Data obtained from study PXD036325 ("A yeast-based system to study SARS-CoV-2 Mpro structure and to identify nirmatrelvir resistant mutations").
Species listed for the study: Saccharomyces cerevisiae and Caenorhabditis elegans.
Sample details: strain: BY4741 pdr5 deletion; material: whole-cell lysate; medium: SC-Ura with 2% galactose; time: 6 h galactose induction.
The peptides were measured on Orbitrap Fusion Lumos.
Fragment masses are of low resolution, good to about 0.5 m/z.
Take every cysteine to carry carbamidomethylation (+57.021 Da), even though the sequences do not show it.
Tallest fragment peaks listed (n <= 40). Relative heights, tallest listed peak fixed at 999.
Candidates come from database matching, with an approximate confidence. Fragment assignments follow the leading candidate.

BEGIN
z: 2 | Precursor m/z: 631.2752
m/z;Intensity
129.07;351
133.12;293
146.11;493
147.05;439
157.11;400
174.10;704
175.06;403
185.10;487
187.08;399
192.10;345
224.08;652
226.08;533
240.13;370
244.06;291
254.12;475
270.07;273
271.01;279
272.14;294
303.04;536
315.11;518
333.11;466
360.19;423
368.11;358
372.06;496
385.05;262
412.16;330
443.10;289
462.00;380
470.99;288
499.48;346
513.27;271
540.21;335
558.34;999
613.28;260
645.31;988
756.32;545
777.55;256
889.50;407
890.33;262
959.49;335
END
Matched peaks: 129.07 = y1-18; 146.11 = a1; 174.10 = b1; 303.04 = b2; 333.11 = y3; 360.19 = b3; 470.99 = b4-18; 558.34 = y5; 645.31 = y6; 959.49 = y9
Best candidate: [Acetyl]-MEGEQSPQGEK (confidence 99%)
Monoisotopic mass: 1260.5292 Da; Error: +5.2 ppm; Explained intensity: 33%; Cleavages seen: 6 of 10